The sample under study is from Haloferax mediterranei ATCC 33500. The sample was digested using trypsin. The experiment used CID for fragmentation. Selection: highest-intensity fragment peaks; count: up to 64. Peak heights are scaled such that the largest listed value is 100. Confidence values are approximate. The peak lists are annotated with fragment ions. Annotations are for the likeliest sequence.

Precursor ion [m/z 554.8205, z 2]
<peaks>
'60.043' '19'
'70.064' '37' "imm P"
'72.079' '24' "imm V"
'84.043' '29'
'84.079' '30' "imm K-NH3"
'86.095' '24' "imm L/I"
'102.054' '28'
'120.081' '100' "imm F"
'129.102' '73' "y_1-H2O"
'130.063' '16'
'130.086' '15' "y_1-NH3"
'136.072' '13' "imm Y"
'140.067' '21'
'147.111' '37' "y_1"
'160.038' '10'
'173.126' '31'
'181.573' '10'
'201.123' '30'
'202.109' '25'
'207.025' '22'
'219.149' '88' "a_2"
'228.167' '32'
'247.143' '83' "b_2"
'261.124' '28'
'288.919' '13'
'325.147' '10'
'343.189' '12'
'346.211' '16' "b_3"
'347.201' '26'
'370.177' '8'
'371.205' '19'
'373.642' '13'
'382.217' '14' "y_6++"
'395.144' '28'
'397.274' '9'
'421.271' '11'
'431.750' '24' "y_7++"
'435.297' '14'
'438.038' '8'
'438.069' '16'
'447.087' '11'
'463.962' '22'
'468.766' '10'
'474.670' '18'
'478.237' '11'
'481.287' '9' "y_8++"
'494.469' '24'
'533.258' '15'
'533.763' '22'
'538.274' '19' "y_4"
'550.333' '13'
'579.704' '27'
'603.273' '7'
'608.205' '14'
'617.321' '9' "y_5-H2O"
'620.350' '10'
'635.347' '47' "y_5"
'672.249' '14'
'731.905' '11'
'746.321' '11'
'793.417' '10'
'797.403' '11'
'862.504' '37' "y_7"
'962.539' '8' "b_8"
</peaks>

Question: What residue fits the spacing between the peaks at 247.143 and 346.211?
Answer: The gap equals 99.068 and corresponds to valine (V), which has a residue mass of 99.068.

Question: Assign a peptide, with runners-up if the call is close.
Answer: FVVKPYLDK (good)

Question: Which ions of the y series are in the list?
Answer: y1, y4, y5, y6, y7 and y8.

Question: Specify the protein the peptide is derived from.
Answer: FsxA (BM92_12590, A0A059TNU5), residues 158 to 166 (not unique: other genes encoding it, 1).

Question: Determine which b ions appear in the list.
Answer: b2, b3 and b8.

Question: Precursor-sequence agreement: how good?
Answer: The calculated m/z comes out at 554.8237, for an error of -5.8 ppm.